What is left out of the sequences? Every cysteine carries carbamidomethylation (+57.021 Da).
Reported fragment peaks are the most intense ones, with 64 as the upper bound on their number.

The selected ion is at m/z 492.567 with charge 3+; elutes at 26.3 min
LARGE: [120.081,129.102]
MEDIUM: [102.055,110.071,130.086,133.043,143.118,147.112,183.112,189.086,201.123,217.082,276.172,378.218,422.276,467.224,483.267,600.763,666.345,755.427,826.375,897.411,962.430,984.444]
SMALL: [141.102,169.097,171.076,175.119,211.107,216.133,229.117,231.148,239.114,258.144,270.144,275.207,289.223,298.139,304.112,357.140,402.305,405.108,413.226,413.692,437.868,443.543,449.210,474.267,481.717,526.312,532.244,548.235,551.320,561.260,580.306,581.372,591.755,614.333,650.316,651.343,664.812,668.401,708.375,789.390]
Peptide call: FKSESACDEFKK (0.99)
PTMs: only the fixed ones; Formula: C64H98N16O22S; Monoisotopic mass: 1474.6762 Da; Bond coverage: 10 of 11; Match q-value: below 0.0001; Species: Marchantia polymorpha; Stretches of unproven order: S3-E4
Peaks accounted for: 102.055: Imm-E, 120.081: Imm-F, 129.102: y1-H2O+, 130.086: y1-NH3+, 133.043: Imm-C(cam), 147.112: y1+, 275.207: y2+, 276.172: b2+, 304.112: internal SES, 405.108: internal CDE, 413.692: y6++, 422.276: y3+, 443.543: y11+++, 449.210: y7++, 551.320: y4+, 591.755: y10-H2O++, 600.763: y10++, 650.316: b6+, 664.812: y11++, 666.345: y5+, 826.375: y6+, 897.411: y7+, 984.444: y8+

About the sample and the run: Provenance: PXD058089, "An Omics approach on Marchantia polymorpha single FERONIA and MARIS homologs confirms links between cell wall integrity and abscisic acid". Source species: Marchantia polymorpha. Digestion enzyme: trypsin. How were the spectra acquired? On Q Exactive Plus, using HCD.